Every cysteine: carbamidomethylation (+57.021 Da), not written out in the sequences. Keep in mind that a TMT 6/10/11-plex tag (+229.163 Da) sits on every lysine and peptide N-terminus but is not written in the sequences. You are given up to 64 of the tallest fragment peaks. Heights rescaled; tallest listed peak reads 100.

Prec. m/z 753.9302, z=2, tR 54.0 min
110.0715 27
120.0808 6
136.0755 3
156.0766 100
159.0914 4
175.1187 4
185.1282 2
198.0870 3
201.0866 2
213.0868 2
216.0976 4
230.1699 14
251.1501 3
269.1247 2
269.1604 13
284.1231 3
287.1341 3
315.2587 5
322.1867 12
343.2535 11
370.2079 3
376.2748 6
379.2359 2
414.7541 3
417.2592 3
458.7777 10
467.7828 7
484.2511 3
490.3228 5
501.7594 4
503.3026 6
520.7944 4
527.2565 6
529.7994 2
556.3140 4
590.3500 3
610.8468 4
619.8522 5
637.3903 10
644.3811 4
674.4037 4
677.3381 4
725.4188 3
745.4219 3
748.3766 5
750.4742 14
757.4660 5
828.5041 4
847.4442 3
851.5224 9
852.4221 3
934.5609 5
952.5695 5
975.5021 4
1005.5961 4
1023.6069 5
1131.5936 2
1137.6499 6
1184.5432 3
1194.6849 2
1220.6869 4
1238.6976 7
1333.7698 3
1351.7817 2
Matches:
#1 IFFITTANTLH (prob. 0.99)
Protein: Lon protease (lon, A0ABX6NC79) | Residues: 478-488 | Taxon: Oceanidesulfovibrio marinus
Peak assignments:
Imm-H	110.07
Imm-F	120.08
y1	156.08
int(NT-H2O)	198.09
int(NT)	216.10
intact tag	230.17
y2-H2O	251.15
int(TAN-H2O)	269.12
y2	269.16
int(TAN)	287.13
a1	315.26
b1	343.25
y3	370.21
y4	484.25
b2	490.32
b3	637.39
precursor-NH3++	745.42
b4	750.47
b5	851.52
b6-H2O	934.56
b6	952.57
b7-H2O	1005.60
b7	1023.61
b8	1137.65
b9-H2O	1220.69
b9	1238.70
b10-H2O	1333.77
b10	1351.78

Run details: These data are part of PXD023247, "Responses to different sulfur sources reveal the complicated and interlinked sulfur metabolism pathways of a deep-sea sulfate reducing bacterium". Species: Oceanidesulfovibrio marinus. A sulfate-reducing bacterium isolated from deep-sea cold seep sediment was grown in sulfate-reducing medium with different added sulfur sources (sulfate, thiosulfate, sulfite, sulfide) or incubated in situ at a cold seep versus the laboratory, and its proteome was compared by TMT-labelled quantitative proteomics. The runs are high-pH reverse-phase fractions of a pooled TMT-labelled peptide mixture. Conditions of this sample: run type: fraction series; strain: CS1; material: cells. Enzymatic digestion was performed using trypsin. Measured on Q Exactive Plus (HCD).